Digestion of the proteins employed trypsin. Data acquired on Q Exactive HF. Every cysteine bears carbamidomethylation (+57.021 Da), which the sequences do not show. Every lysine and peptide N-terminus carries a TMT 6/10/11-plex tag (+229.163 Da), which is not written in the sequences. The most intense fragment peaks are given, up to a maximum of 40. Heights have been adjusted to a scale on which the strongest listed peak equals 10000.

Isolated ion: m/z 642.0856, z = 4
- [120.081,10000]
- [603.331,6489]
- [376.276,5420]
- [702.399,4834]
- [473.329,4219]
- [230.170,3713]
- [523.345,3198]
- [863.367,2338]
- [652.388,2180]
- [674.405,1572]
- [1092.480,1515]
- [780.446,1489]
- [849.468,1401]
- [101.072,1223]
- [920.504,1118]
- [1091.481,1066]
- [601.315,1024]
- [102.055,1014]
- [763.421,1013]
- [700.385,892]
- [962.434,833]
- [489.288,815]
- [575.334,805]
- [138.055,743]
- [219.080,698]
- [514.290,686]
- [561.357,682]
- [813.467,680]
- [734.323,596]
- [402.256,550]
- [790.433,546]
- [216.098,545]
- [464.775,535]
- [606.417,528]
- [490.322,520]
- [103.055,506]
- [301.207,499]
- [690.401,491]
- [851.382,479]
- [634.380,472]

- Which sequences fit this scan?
  ATSNVFAM[Oxidation]FDQSQIQEFK (confidence 0.99)

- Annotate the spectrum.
  - 120.081: imm(F)
- 603.331: b4
- 376.276: y1
- 702.399: b5
- 230.170: whole tag
- 523.345: y2
- 652.388: y3
- 674.405: a5
- 780.446: y4
- 849.468: b6
- 101.072: imm(Q)
- 920.504: b7
- 102.055: imm(E)
- 763.421: y4-NH3
- 489.288: b3
- 575.334: a4
- 219.080: int. AM[Oxidation]
- 402.256: b2
- 216.098: int. QS
- 301.207: b1
- 634.380: y3-H2O
Probable second peptide in the scan: QQDVLCFLEANK/3 at m/z 641.69, with y2 490.322, y3 561.357, b3 601.315, y4 690.401, b4 700.385, b5 813.467